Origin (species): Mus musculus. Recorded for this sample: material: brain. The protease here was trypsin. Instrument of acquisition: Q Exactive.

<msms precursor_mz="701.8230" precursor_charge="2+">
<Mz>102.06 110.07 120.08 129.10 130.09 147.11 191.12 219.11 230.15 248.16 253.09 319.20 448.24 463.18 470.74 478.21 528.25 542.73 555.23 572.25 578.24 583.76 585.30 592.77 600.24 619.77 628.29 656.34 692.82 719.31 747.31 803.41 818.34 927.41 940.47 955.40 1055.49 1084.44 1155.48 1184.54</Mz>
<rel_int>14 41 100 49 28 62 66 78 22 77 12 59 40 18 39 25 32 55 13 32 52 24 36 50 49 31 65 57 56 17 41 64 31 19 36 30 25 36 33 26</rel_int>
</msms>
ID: FAEDHFAHEATK
Probability: 0.99
Modifications: none
Mass error: +0.1 ppm
Share of listed intensity explained: 98%
Bond coverage: 11 of 11
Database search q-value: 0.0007
Protein match: Spectrin alpha chain, erythrocytic 1 (Spta1, P08032)
Species: Mus musculus
Peak identities: 120.08 (immonium F), 219.11 (b_2), 248.16 (y_2), 191.12 (a_2), 628.29 (y_11(2+)), 803.41 (y_7), 147.11 (y_1), 319.20 (y_3), 656.34 (y_6), 692.82 (prec-18(2+)), 542.73 (b_9(2+)), 578.24 (b_10(2+)), 592.77 (y_10(2+)), 129.10 (y_1-18), 600.24 (b_5), 110.07 (immonium H), 747.31 (b_6), 448.24 (y_4), 470.74 (y_8(2+)), 585.30 (y_5), 940.47 (y_8), 1084.44 (b_9), 1155.48 (b_10), 528.25 (y_9(2+)), 572.25 (a_5), 619.77 (b_11-18(2+)), 818.34 (b_7), 955.40 (b_8), 130.09 (y_1-17), 1184.54 (y_10), 478.21 (b_8(2+)), 1055.49 (y_9), 583.76 (y_10-18(2+)), 230.15 (y_2-18), 927.41 (a_8), 463.18 (b_4), 102.06 (immonium E), 253.09 (int(DH))